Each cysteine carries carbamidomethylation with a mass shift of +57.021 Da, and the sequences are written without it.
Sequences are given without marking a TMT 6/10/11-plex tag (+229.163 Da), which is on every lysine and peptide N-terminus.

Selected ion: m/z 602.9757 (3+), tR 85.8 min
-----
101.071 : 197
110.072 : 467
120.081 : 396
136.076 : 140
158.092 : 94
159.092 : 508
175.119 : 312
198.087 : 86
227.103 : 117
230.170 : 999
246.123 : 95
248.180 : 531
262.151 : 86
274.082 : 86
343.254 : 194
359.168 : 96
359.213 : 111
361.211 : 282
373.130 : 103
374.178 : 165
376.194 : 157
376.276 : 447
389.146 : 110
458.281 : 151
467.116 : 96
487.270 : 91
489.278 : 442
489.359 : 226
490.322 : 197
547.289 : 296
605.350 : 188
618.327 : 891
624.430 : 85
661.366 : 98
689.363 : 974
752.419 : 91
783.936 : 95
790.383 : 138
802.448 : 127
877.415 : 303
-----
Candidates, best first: {"MWAAIQSWDINSR": 0.99}
Modifications: only the fixed ones
Theoretical neutral mass: 1805.9086 Da
Mass error: -1.8 ppm
Intensity explained: 60%
Bonds covered: 11 of 12
Peaks accounted for: 101.071 is imm. Q, 158.092 is y1-17, 159.092 is imm. W, 175.119 is y1, 230.170 is tag ion, 262.151 is y2, 359.168 is y3-17, 361.211 is b1, 376.194 is y3, 389.146 is SWD internal, 489.278 is y4, 547.289 is b2, 618.327 is b3, 661.366 is a4, 689.363 is b4, 790.383 is y6, 802.448 is b5, 877.415 is y7

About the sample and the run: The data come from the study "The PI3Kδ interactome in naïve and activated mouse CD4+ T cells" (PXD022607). Sample origin: Mus musculus. Experimental condition: material: CD4+ T cell blasts; extract: streptavidin affinity purification; mixed: p110δ-AviTag vs control pull-down, unstimulated vs TCR-stimulated. Proteins were digested with trypsin. Recorded with HCD fragmentation (instrument: Q Exactive Plus).